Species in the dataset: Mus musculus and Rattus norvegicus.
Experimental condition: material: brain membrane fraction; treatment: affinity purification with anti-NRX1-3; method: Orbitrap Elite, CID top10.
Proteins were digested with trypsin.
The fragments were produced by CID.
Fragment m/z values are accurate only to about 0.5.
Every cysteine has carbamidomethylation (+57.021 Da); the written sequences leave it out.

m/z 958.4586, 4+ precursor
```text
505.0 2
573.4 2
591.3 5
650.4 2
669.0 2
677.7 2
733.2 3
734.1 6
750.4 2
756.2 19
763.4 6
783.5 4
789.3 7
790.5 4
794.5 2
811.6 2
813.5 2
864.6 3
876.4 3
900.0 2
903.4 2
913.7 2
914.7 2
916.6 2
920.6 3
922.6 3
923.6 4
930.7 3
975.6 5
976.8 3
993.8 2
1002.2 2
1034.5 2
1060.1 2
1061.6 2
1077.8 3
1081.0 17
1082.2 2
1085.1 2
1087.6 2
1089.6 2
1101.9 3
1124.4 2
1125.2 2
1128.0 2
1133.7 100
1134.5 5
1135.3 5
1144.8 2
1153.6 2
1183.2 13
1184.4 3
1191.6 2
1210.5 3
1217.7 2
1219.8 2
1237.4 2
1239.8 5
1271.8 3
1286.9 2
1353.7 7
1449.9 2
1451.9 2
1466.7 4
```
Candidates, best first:
* YVITNPPYEFELVPTDLIFCLM[+15.9949]QFDHNAGQSR: 90%
Backbone bonds with an ion: 5 of 31
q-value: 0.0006
Order taken from the database: Y1-N5, P6-E11, T15-R32
Fragment matches:
| m/z | ion |
|---|---|
| 1085.1 | y18^2+ |
| 1133.7 | y19^2+ |
| 756.2 | y19^3+ |
| 1183.2 | y20^2+ |
| 1239.8 | y21^2+ |
| 1081.0 | y27^3+ |
| 591.3 | b5 |
| 1353.7 | b11 |
| 1466.7 | b12 |